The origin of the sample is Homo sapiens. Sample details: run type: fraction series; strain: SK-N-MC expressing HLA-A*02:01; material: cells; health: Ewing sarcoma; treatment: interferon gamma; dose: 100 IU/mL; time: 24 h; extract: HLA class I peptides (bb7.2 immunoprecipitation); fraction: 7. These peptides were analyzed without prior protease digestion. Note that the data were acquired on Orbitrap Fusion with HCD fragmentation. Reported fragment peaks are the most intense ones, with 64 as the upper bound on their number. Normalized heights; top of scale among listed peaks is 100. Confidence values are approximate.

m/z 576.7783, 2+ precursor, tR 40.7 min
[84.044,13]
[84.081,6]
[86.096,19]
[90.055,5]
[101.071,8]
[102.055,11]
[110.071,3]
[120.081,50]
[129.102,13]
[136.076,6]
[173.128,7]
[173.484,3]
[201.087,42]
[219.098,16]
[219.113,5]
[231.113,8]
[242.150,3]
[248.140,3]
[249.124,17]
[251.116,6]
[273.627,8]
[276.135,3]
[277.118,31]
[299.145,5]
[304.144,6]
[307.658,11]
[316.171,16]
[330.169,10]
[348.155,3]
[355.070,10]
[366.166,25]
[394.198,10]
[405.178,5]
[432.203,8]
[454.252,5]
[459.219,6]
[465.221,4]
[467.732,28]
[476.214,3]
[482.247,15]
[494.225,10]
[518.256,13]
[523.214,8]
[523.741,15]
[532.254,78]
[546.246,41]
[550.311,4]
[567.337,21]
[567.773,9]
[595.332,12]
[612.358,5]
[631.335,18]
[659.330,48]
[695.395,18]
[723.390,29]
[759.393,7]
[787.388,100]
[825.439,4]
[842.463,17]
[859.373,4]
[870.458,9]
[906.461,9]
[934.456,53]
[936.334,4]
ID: RM[Oxidation]QNIQFEA
Estimated confidence: 0.99
Elemental formula: C48H77N15O16S
Matched intensity: 79%
Protein's organism: Homo sapiens
Observed mass: 1151.542 Da
Order taken from the database: R1-M2
Interpreted peaks: 84.044 is imm(E-H2O); 86.096 is imm(L/I); 90.055 is y1; 101.071 is imm(Q); 102.055 is imm(E); 120.081 is imm(F); 201.087 is y2-H2O; 219.098 is y2; 242.150 is IQ internal; 248.140 is QF-CO internal; 249.124 is FE-CO internal; 273.627 is b4^2+; 276.135 is QF internal; 277.118 is FE internal; 304.144 is b2; 330.169 is b5^2+; 348.155 is y3-H2O; 366.166 is y3; 394.198 is b6^2+; 405.178 is QFE internal; 432.203 is b3; 459.219 is b7-NH3^2+; 467.732 is b7^2+; 476.214 is y4-H2O; 482.247 is b4-CH4SO; 494.225 is y4; 523.741 is b8-NH3^2+; 532.254 is b8^2+; 546.246 is b4; 567.773 is prec-H2O^2+; 595.332 is b5-CH4SO; 631.335 is a5; 659.330 is b5; 723.390 is b6-CH4SO; 759.393 is a6; 787.388 is b6; 870.458 is b7-CH4SO; 906.461 is a7; 934.456 is b7